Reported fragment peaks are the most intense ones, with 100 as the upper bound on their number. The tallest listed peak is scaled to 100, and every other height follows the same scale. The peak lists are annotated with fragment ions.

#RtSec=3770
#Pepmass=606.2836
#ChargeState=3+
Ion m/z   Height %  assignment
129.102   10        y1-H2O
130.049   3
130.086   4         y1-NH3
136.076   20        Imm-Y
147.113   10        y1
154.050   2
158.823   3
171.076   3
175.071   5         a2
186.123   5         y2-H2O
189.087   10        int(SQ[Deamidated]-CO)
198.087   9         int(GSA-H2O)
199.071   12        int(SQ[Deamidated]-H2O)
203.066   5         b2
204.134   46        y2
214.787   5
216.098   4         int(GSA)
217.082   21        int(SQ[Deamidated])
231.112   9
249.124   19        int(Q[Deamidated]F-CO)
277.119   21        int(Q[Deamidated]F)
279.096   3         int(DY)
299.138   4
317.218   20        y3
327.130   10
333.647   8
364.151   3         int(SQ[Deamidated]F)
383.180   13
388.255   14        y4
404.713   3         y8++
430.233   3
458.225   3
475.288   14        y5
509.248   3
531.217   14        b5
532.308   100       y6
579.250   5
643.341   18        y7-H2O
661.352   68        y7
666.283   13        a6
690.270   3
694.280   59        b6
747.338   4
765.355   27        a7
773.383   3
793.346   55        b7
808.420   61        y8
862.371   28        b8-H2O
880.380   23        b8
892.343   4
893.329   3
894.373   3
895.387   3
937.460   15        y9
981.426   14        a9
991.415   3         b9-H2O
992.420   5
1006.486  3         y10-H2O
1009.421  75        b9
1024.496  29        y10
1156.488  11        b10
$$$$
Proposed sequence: DSGRDYVSQ[Deamidated]FEGSALGK
Estimated confidence: 99%
Error: +0.8 ppm
Cleavages seen: 13 of 16
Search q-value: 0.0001
From protein: Apolipoprotein A-I (APOA1, P02647)
Position in protein: 48-64
Precursor neutral mass: 1815.829 Da
Residues whose order the peaks leave open: D1-S2, G3-D5

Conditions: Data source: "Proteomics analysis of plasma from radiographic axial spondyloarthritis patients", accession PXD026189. Sample origin: Homo sapiens. Conditions of this sample: material: depleted plasma; time: baseline; treatment: none (pre-treatment); clinical group: axial spondyloarthritis, responder. Protein cleavage by trypsin. Data were collected on Q Exactive HF.